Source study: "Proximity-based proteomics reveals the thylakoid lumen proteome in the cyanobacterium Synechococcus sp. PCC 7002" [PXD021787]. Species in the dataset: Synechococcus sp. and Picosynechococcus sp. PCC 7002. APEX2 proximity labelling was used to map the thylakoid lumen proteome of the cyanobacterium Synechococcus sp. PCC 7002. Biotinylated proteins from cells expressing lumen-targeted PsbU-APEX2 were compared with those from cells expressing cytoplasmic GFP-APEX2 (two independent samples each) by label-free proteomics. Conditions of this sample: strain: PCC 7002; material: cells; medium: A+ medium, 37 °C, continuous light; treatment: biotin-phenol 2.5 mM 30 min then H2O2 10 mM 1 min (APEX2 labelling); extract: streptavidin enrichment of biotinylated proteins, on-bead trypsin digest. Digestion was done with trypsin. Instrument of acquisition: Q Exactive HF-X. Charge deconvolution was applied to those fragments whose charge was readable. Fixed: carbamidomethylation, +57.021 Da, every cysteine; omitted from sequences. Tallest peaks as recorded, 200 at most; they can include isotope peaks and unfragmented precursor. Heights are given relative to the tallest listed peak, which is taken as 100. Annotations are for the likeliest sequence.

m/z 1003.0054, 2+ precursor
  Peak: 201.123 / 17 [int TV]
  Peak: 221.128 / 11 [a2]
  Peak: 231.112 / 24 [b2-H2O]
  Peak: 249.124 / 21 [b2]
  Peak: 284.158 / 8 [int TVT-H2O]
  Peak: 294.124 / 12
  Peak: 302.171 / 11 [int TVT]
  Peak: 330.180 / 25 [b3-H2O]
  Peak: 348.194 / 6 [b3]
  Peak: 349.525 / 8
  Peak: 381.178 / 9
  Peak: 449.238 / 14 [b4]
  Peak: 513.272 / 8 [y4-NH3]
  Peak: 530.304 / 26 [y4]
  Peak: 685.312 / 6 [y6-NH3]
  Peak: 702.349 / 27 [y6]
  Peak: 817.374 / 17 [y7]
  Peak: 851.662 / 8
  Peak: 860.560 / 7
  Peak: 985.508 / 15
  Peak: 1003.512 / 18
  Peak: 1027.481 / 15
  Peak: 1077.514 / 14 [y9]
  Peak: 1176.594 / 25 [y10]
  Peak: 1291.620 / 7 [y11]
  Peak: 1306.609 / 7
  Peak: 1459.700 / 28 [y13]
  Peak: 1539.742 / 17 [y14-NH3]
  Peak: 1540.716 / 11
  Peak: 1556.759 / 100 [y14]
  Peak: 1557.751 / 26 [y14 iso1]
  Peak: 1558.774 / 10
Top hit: FTVTPPADVFIDGDQRLN (99%)
Calculated monoisotopic mass: 2003.9953 Da; Intensity explained: 79%; Bonds covered: 10 of 17; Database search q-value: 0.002; Source protein: Photosystem II extrinsic protein U (psbU, P74765); Termini: one end was not made by the enzyme